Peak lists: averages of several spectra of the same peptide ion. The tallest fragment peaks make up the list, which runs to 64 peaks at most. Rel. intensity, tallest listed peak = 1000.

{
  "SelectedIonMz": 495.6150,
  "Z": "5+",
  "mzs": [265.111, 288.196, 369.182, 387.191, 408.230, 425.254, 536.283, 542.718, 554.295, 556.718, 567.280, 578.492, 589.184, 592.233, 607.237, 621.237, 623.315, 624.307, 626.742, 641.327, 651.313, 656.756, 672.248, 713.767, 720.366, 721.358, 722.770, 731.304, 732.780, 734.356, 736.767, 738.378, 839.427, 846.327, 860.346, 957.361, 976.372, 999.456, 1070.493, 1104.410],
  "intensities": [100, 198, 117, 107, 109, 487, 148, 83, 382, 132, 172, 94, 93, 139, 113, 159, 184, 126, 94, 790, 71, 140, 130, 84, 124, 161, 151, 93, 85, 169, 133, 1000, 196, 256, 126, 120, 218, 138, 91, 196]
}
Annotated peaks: y2 +LR 288.196 | y3 +H 425.254 | y4 +E 554.295 | y5 +S 641.327 | y6 +P 738.378 | y7 +T 839.427 | y8 +C(cam) 999.456 | y9 +A 1070.493 | y3-NH3 408.230 | y4-H2O 536.283 | y5-H2O 623.315 | y5-NH3 624.307 | y6-H2O 720.366 | y6-NH3 721.358 | a2 265.111 | internal ETR-H2O 369.182 | internal ETR 387.191 | internal PTC(cam)DD 589.184
Candidate peptides:
* YETRPTC(cam)DDEHAC(cam)TPSEHLR (90%)
Modifications: carbamidomethylation on C7 and carbamidomethylation on C13; Chemical formula: C100H152N32O38S2; Matched intensity: 61%; Order taken from the database: Y1-H11, L19-R20

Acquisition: The sample derives from Zea mays. Frag. method: CID.